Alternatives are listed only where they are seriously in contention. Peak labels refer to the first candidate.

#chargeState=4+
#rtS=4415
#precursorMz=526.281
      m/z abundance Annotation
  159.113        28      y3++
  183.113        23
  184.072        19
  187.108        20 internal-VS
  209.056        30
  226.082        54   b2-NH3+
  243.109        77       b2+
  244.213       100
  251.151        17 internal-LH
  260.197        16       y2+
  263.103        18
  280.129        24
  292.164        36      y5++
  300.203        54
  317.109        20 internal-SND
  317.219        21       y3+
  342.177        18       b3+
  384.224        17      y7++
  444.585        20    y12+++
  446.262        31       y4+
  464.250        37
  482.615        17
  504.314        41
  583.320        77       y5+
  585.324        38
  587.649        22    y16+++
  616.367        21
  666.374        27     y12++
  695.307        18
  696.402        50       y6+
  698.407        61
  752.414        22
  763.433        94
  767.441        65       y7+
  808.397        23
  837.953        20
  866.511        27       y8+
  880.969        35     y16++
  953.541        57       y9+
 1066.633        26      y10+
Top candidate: NQVSNDLHQISVAIHEGLK
Probability: 0.99
Close rivals: none
Formula: C90H148N28O30
Intensity explained: 54%
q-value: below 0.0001

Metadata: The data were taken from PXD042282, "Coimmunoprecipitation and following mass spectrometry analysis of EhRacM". Derived from Entamoeba histolytica HM-1:IMSS. Recorded for this sample: strain: HM-1:IMSS; material: trophozoites; genotype: empty vector (pEhEx-HA mock); treatment: DSP crosslinking; medium: BIS medium; extract: anti-HA co-immunoprecipitation eluate. The proteins had been digested by trypsin. Instrument of acquisition: Orbitrap Fusion Lumos.